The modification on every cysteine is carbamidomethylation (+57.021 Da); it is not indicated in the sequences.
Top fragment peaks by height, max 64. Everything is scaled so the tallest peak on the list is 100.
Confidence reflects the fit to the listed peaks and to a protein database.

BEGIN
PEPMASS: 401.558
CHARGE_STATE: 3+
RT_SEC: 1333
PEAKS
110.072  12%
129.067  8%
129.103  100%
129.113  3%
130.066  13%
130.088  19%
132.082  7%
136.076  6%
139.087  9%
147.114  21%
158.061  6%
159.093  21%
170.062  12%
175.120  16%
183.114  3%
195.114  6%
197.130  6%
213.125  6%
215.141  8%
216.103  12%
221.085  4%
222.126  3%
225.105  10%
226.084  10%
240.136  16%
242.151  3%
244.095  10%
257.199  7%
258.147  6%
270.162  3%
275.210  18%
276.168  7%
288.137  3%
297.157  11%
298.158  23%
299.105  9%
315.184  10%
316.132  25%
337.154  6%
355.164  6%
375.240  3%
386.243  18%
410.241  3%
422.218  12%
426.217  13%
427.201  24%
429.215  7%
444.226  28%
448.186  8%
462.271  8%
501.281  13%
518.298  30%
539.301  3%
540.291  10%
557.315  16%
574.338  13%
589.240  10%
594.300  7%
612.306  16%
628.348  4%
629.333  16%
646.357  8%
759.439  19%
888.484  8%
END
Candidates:
- KWEIQNEKK: very strong
Mods: none
Matched intensity: 54%
Bond coverage: 6 of 8
Source protein: BBSome complex member BBS7 (BBS7, Q8IWZ6)
Species: Homo sapiens
Precursor neutral mass: 1201.652 Da
Residues whose order the peaks leave open: K1-W2, N6-E7
Annotated peaks:
- y1, 147.11
- y2, 275.21
- y4, 518.30
- y5, 646.36
- y6, 759.44
- y7, 888.48
- b2, 315.18
- b3, 444.23
- b4, 557.32
- y1-H2O, 129.10
- y1-NH3, 130.09
- y2-H2O, 257.20
- y3-H2O, 386.24
- y5-H2O, 628.35
- y5-NH3, 629.33
- b2-NH3, 298.16
- b3-H2O, 426.22
- b3-NH3, 427.20
- b4-H2O, 539.30
- b4-NH3, 540.29
- int(WEI), 429.22
- immonium W, 159.09

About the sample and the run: organism=Homo sapiens. enzyme=trypsin. The data were collected using HCD fragmentation.